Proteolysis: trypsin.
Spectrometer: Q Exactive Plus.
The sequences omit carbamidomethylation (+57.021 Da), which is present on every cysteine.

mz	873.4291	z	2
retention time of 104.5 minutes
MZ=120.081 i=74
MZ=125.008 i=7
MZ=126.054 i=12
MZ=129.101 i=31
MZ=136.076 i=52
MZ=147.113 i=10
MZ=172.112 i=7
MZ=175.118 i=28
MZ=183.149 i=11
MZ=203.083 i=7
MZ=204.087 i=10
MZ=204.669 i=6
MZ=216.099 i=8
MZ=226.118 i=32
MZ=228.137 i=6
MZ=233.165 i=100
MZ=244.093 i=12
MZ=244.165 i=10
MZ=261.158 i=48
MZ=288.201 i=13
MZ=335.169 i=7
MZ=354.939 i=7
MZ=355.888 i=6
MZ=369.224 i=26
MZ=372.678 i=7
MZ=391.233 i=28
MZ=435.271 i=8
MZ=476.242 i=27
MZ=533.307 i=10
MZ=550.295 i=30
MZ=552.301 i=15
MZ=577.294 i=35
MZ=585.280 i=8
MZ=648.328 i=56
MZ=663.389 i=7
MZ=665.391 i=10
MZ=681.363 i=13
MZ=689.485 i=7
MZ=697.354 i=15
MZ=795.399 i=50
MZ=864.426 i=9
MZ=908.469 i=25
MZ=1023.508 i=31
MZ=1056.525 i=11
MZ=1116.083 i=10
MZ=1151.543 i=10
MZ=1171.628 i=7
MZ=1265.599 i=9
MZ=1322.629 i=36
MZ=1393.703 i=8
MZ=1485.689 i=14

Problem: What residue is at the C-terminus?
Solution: That is lysine (K).

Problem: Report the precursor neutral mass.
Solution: 1744.844 Da, calculated as (m/z − 1.00728) × 2.

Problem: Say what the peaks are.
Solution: 147.11 y1; 476.24 y4; 577.29 y5; 648.33 y6; 795.40 y7; 908.47 y8; 1023.51 y9; 1265.60 y11; 1322.63 y12; 261.16 b2; 1485.69 b13; 129.10 y1-H2O; 1151.54 b10-H2O; 233.17 a2; 864.43 p-H2O^2; 216.10 int. SQ; 244.09 int. QD; 120.08 F immonium; 136.08 Y immonium

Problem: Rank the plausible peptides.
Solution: FIYGNQDLFATSQNK
Conf.: 0.99
Alternative assignments: none

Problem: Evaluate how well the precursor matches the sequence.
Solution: Compared with the calculated m/z (873.4283), the error amounts to +0.9 ppm.